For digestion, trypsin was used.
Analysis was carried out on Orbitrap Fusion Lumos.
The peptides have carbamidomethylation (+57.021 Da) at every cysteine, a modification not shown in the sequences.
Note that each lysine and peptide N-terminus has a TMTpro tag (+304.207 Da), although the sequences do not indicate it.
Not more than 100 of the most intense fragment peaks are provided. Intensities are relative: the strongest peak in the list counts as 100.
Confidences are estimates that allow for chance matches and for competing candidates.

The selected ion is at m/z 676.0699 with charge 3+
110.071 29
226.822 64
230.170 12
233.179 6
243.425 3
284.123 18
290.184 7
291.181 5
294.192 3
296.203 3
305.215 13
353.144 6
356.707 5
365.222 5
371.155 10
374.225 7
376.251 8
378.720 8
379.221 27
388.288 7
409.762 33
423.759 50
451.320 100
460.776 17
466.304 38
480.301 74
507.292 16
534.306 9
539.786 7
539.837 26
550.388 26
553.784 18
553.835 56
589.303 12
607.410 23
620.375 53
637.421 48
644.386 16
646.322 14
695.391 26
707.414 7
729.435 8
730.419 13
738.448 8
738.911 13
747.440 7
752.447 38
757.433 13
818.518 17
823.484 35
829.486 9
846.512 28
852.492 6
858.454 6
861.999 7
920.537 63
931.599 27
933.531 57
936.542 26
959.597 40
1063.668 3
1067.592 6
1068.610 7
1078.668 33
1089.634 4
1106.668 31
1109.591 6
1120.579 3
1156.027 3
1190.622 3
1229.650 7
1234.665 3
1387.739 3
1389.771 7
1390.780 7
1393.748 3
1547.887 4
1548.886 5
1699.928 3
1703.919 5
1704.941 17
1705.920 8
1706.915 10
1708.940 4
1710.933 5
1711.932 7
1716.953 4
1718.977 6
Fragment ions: {"451.320": "y1 +K", "550.388": "y2 +V", "637.421": "y3 +S", "752.447": "y4 +D", "823.484": "y5 +A", "920.537": "y6 +P", "460.776": "y6++", "534.306": "y7++ +F", "747.440": "b4", "374.225": "b4++", "846.512": "b5 +V", "423.759": "b5++", "959.597": "b6 +I", "480.301": "b6++", "1106.668": "b7 +F", "553.835": "b7++", "1389.771": "b10 +PAD", "695.391": "b10++", "738.911": "b11++ +S", "1547.887": "y12-H2O", "729.435": "b4-H2O", "730.419": "b4-NH3", "365.222": "b4-H2O++", "829.486": "b5-NH3", "1089.634": "b7-NH3", "818.518": "a5", "931.599": "a6", "1078.668": "a7", "284.123": "internal PAD", "371.155": "internal PADS", "305.215": "tag ion", "1390.780": "b10 13C", "1548.886": "y12-H2O 13C"}
Sequence: RQTGVIFPADSVK
How sure: 99%
Monoisotopic mass: 2025.1868 Da
Precursor mass error: +0.5 ppm
Measured neutral mass: 2025.188 Da